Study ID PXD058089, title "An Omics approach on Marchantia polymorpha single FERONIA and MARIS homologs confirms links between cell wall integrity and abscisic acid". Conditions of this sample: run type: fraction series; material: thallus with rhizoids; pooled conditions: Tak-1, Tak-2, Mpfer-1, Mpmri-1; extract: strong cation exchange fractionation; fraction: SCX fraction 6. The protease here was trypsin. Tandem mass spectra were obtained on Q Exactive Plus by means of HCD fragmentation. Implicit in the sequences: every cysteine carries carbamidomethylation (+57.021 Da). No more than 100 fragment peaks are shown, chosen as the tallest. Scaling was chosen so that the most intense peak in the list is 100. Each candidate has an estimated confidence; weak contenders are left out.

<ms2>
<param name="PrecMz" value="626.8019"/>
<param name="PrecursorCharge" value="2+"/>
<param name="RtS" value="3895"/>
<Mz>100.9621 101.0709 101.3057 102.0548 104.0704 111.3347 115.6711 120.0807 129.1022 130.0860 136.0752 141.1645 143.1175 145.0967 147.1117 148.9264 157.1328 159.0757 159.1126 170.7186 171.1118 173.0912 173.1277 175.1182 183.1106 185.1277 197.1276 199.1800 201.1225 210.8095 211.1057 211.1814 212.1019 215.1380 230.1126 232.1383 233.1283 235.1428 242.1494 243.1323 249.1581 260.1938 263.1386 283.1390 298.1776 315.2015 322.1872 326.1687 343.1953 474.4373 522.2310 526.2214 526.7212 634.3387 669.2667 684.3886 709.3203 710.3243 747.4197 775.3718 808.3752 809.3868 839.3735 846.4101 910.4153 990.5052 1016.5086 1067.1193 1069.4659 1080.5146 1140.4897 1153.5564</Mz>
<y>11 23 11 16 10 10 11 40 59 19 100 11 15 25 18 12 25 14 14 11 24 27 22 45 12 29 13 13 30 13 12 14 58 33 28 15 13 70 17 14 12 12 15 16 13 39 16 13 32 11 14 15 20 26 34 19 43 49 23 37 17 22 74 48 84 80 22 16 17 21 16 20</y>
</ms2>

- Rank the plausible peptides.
  ATGLAGLM[+15.9949]DTMR
Estimated probability: 90%

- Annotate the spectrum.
  145.0967 -> a2+ | 173.0912 -> b2+ | 175.1182 -> y1+ | 212.1019 -> b3-H2O+ | 230.1126 -> b3+ | 242.1494 -> internal GLA | 315.2015 -> a4+ | 343.1953 -> b4+ | 522.2310 -> y4+ | 669.2667 -> y5+ | 775.3718 -> y7-CH4SO+ | 839.3735 -> y7+ | 846.4101 -> y8-CH4SO+ | 910.4153 -> y8+ | 1016.5086 -> y10-CH4SO+ | 1080.5146 -> y10+

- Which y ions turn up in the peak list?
  y1, y4, y5, y7, y8 and y10.

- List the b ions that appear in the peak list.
  b2, b3 and b4.